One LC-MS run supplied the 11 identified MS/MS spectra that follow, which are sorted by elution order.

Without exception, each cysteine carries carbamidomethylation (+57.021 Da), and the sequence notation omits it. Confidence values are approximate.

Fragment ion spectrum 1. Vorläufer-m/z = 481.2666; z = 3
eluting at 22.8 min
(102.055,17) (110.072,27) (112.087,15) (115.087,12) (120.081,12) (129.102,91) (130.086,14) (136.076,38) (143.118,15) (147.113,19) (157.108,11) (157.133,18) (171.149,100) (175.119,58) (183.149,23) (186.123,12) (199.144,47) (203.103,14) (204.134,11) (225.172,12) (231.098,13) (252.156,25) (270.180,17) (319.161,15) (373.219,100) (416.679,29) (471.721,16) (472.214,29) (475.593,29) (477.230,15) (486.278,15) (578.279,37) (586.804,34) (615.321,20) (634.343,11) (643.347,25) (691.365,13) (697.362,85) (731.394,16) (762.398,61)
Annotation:
- y1 +R, 175.119
- y4²⁺ +ATR, 252.156
- y6²⁺ +IE, 373.219
- y11²⁺, 586.804
- y12²⁺ +L, 643.347
- b7, 697.362
- b12²⁺, 634.343
- y1-H2O, 157.108
- y4-NH3, 486.278
- y5-NH3, 615.321
- precursor-NH3³⁺, 475.593
- immonium E, 102.055
- immonium R-NH3, 112.087
Best candidate: RLPASGDIEATRR, 90%
Modifications: none
Bond coverage: 5 of 12

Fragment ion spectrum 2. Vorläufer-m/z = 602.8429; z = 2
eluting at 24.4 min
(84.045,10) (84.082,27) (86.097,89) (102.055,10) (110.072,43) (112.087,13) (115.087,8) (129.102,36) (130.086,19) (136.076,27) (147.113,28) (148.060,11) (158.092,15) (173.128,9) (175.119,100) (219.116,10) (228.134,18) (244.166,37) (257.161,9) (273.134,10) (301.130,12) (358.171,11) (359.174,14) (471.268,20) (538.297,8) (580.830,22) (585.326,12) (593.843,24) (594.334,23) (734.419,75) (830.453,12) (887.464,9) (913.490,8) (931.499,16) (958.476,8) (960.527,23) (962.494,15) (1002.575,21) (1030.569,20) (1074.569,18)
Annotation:
- y1 +R, 175.119
- y4 +YTV, 538.297
- y6 +PV, 734.419
- b2 +IN, 228.134
- b4 +SR, 471.268
- b7 +PVY, 830.453
- b8 +T, 931.499
- b9 +V, 1030.569
- y1-NH3, 158.092
- y2-NH3, 257.161
- y8-NH3, 960.527
- y9-NH3, 1074.569
- b8-H2O, 913.490
- a9, 1002.575
- precursor-H2O²⁺, 593.843
- precursor-NH3²⁺, 594.334
- immonium L/I, 86.097
- immonium R-NH3, 112.087
- immonium Y, 136.076
Best candidate: INSRPVYTVR, 99%
Modifications: none
Bond coverage: 6 of 9

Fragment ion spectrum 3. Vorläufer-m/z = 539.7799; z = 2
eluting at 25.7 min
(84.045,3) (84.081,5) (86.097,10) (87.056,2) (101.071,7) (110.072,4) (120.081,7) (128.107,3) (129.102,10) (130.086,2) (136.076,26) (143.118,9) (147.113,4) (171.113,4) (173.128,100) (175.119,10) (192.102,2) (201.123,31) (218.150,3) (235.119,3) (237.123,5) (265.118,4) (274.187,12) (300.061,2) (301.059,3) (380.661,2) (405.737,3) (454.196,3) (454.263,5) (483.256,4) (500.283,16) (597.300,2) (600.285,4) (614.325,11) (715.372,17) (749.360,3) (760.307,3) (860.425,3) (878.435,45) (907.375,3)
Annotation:
- y1 +R, 175.119
- y2 +V, 274.187
- y4 +PE, 500.283
- y5 +N, 614.325
- y6 +T, 715.372
- y7 +Y, 878.435
- b2 +TV, 201.123
- y4-NH3, 483.256
- y5-NH3, 597.300
- y7-H2O, 860.425
- a2, 173.128
- int. YT-CO, 237.123
- int. YT, 265.118
- immonium E-H2O, 84.045
- immonium N, 87.056
- immonium Y, 136.076
Best candidate: TVYTNPEVR, 99%
Modifications: none
Bond coverage: 6 of 8

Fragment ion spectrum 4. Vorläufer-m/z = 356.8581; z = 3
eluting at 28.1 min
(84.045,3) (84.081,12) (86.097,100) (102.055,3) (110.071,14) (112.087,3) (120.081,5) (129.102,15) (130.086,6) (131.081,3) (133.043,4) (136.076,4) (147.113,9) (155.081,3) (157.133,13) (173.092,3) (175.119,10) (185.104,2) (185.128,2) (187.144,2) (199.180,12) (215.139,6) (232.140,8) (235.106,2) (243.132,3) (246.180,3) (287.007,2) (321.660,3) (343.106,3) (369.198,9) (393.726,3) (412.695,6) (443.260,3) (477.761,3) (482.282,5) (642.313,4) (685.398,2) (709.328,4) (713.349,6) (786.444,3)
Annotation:
- y1 +R, 175.119
- y2 +G, 232.140
- y3 +H, 369.198
- y3²⁺, 185.104
- y4 +L, 482.282
- y5 +C, 642.313
- y5²⁺, 321.660
- y6 +A, 713.349
- y7-H2O²⁺, 412.695
- a2, 199.180
- int. LE-CO, 215.139
- int. LE, 243.132
- immonium E-H2O, 84.045
- immonium L/I, 86.097
- immonium E, 102.055
- immonium H, 110.071
- immonium R-NH3, 112.087
- immonium C(cam), 133.043
Best candidate: LLEACLHGR, 99%
Modifications: only the fixed ones
Bond coverage: 6 of 8

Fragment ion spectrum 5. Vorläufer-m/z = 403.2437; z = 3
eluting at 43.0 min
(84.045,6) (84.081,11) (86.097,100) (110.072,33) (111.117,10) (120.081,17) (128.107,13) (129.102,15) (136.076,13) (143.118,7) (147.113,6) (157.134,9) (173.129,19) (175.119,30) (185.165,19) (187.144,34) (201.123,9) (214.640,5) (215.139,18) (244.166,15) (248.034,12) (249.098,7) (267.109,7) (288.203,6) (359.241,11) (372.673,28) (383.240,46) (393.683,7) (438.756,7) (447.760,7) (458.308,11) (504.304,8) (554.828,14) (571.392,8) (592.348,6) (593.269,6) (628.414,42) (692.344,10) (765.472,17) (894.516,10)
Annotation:
- y1 +R, 175.119
- y2 +I, 288.203
- y3 +A, 359.241
- y4 +V, 458.308
- y5 +L, 571.392
- y6 +G, 628.414
- y7 +H, 765.472
- y7²⁺, 383.240
- y8 +E, 894.516
- y8²⁺, 447.760
- y9²⁺ +L, 504.304
- y10²⁺ +T, 554.828
- b2 +VT, 201.123
- y8-H2O²⁺, 438.756
- a2, 173.129
- int. TL-CO, 187.144
- int. TL, 215.139
- int. EH-H2O, 249.098
- int. EH, 267.109
- immonium E-H2O, 84.045
- immonium L/I, 86.097
- immonium H, 110.072
Best candidate: VTLEHGLVAIR, 99%
Modifications: none
Bond coverage: 10 of 10
Protein's organism: Moorella thermoacetica

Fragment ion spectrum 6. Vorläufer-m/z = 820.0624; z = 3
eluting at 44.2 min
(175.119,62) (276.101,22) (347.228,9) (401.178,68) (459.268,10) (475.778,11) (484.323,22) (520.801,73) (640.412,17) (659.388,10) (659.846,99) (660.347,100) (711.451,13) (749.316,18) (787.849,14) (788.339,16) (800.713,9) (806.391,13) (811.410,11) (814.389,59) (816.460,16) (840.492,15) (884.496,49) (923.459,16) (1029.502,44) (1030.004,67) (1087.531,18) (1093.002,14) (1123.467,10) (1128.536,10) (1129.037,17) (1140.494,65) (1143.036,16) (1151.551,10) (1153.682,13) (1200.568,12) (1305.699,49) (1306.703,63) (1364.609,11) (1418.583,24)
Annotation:
- y1 +R, 175.119
- y4 +GQV, 459.268
- y6 +SI, 659.388
- y8 +PQ, 884.496
- y9²⁺ +R, 520.801
- y11²⁺ +YD, 659.846
- y17²⁺, 1029.502
- y19²⁺ +ED, 1151.551
- b3 +RED, 401.178
- b6 +GQY, 749.316
- b9 +YLD, 1140.494
- b11 +YD, 1418.583
- b12²⁺ +R, 787.849
- b18²⁺, 1093.002
- y19-NH3²⁺, 1143.036
- b9-NH3, 1123.467
- precursor-NH3³⁺, 814.389
- y11²⁺ 13C, 660.347
- y17²⁺ 13C, 1030.004
Best candidate: REDGQYYLDYDRPQSIGQVR, 99%
Modifications: none
Bond coverage: 10 of 19
Protein's organism: Moorella thermoacetica

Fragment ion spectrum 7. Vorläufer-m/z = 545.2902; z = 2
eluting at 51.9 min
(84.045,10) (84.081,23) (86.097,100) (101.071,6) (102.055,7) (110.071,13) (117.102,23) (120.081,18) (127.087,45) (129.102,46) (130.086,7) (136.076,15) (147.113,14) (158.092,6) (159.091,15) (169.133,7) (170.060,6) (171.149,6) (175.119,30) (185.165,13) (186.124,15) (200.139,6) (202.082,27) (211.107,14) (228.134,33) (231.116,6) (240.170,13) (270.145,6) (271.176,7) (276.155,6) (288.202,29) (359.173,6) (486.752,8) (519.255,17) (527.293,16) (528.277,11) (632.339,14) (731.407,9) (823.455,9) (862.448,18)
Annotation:
- y1 +K, 147.113
- y2 +E, 276.155
- y4 +GW, 519.255
- y5 +I, 632.339
- y6 +V, 731.407
- y7 +M, 862.448
- b2 +VQ, 228.134
- b3 +M, 359.173
- y1-H2O, 129.102
- y1-NH3, 130.086
- y8-H2O²⁺, 486.752
- b2-NH3, 211.107
- a2, 200.139
- immonium E-H2O, 84.045
- immonium K-NH3, 84.081
- immonium L/I, 86.097
- immonium Q, 101.071
- immonium E, 102.055
- immonium W, 159.091
Best candidate: VQMVIGWEK, 99%
Modifications: none
Bond coverage: 6 of 8
Protein's organism: Moorella thermoacetica

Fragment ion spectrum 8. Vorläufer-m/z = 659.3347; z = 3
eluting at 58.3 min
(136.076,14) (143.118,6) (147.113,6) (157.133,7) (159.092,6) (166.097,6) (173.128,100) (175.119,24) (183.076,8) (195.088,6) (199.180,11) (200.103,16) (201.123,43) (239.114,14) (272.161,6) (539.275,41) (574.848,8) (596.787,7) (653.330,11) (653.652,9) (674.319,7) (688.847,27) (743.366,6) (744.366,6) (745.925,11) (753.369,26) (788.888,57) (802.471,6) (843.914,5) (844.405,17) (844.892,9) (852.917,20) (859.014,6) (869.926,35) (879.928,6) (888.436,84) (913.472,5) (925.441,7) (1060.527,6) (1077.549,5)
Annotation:
- y1 +R, 175.119
- y9, 1077.549
- y9²⁺, 539.275
- y10²⁺ +D, 596.787
- y11²⁺ +L, 653.330
- y12²⁺ +A, 688.847
- y13²⁺ +E, 753.369
- y14²⁺ +A, 788.888
- y15²⁺ +Q, 852.917
- y16²⁺ +A, 888.436
- b2 +TV, 201.123
- b3 +A, 272.161
- y6-NH3, 674.319
- y13-H2O²⁺, 744.366
- y15-H2O²⁺, 843.914
- y15-NH3²⁺, 844.405
- y16-NH3²⁺, 879.928
- a2, 173.128
- precursor-NH3³⁺, 653.652
- int. AQ, 200.103
- immonium W, 159.092
Best candidate: TVAQAEALDSWLSSRGER, 99%
Modifications: none
Bond coverage: 9 of 17

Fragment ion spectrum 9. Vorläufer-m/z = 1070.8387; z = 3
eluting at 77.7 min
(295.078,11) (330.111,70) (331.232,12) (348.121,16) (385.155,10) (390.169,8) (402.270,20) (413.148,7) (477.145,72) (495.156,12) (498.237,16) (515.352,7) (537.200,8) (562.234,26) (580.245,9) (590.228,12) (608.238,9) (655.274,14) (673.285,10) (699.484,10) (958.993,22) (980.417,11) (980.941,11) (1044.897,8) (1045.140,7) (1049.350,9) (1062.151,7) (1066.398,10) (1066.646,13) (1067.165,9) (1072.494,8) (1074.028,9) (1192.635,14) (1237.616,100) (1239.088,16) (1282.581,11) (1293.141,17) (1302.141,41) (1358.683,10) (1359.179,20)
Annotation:
- y3 +IAK, 331.232
- y4 +A, 402.270
- y5 +I, 515.352
- y7 +AL, 699.484
- y11, 1192.635
- y17²⁺, 958.993
- y19²⁺ +TE, 1074.028
- y22²⁺ +PTE, 1237.616
- y23²⁺ +E, 1302.141
- y24²⁺ +I, 1358.683
- b3 +EAM[+15.9949], 348.121
- b4 +M[+15.9949], 495.156
- b5 +I, 608.238
- y23-H2O²⁺, 1293.141
- b3-H2O, 330.111
- b4-H2O, 477.145
- b5-H2O, 590.228
- b6-CH4SO, 673.285
- a5, 580.245
- int. M[+15.9949]M[+15.9949], 295.078
- int. M[+15.9949]IE, 390.169
- int. M[+15.9949]M[+15.9949]IE, 537.200
- y24²⁺ 13C, 1359.179
Best candidate: EAM[+15.9949]M[+15.9949]IEPTETEPRENLDAFCDALIAIAK, 90%
Modifications: oxidation on M3 and oxidation on M4
Bond coverage: 11 of 27
Protein's organism: Moorella thermoacetica

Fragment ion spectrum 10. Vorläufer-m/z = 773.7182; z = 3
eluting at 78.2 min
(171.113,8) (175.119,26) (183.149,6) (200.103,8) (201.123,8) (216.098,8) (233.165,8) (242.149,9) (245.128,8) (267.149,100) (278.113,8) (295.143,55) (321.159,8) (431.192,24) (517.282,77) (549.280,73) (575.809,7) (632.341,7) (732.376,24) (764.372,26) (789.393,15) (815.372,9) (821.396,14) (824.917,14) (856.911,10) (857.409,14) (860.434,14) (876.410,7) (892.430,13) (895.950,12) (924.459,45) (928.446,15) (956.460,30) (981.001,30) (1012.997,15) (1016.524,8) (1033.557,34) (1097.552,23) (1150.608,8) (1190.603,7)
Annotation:
- y1 +R, 175.119
- y8, 1097.552
- y8²⁺, 549.280
- y12²⁺, 764.372
- y13²⁺ +N, 821.396
- y14²⁺ +A, 856.911
- y15²⁺ +A, 892.430
- y17²⁺ +GA, 956.460
- y18²⁺ +I, 1012.997
- b2 +FF, 295.143
- y8-CH4SO, 1033.557
- y8-CH4SO²⁺, 517.282
- y12-CH4SO²⁺, 732.376
- y13-CH4SO²⁺, 789.393
- y14-CH4SO²⁺, 824.917
- y15-CH4SO²⁺, 860.434
- y17-CH4SO²⁺, 924.459
- y18-CH4SO²⁺, 981.001
- a2, 267.149
- int. IG, 171.113
- int. GAA, 200.103
- int. IGA, 242.149
- int. PF, 245.128
- int. PFAD, 431.192
- y14²⁺ 13C, 857.409
Best candidate: FFIGAAANPFADPFEFRVM[+15.9949]R, 90%
Modifications: oxidation on M19
Bond coverage: 8 of 19

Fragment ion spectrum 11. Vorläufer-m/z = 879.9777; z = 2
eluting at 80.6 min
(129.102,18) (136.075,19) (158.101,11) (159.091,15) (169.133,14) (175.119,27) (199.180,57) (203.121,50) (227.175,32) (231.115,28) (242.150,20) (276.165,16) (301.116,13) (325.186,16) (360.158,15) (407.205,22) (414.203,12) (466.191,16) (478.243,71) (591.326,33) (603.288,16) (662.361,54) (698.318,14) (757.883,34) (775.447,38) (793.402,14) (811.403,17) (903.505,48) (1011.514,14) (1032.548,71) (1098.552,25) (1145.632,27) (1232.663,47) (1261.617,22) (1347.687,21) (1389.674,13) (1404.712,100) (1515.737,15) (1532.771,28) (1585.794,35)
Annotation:
- y1 +R, 175.119
- y2 +T, 276.165
- y3 +M, 407.205
- y4 +A, 478.243
- y5 +I, 591.326
- y6 +A, 662.361
- y7 +L, 775.447
- y8 +Q, 903.505
- y9 +E, 1032.548
- y10 +L, 1145.632
- y11 +S, 1232.663
- y12 +D, 1347.687
- y13 +G, 1404.712
- y14 +Q, 1532.771
- b2 +IL, 227.175
- y14-NH3, 1515.737
- y14-H2O²⁺, 757.883
- a2, 199.180
- int. LQ, 242.150
- int. QGD, 301.116
Best candidate: ILQGDSLEQLAIAMTR, 99%
Modifications: none
Bond coverage: 14 of 15
Protein's organism: Moorella thermoacetica
Looks chimeric with: MVEFGGWLMPVQYSSIIEEHQR [z=3] - b2 231.115, b3 360.158, y5 698.318, y6 811.403, y8 1011.514, y9 1098.552, y10 1261.617, y11 1389.674, y13 1585.794

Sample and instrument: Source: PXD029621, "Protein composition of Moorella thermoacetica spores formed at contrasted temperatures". The biological source of the sample is Moorella thermoacetica ATCC 39073. The study asks how sporulation temperature affects the structure and protein composition of Moorella thermoacetica spores. Spores were produced at the optimal (55 °C) or low-limit (45 °C) temperature, and total spore protein extracts were compared by label-free shotgun proteomics on three biological replicates per temperature. Sample conditions: strain: ATCC 39073; material: spores; treatment: sporulation at 55 °C; medium: meat liver agar; extract: total spore protein extract. Proteins were cut into peptides with trypsin. Note that the data were acquired on Exactive Plus with HCD fragmentation.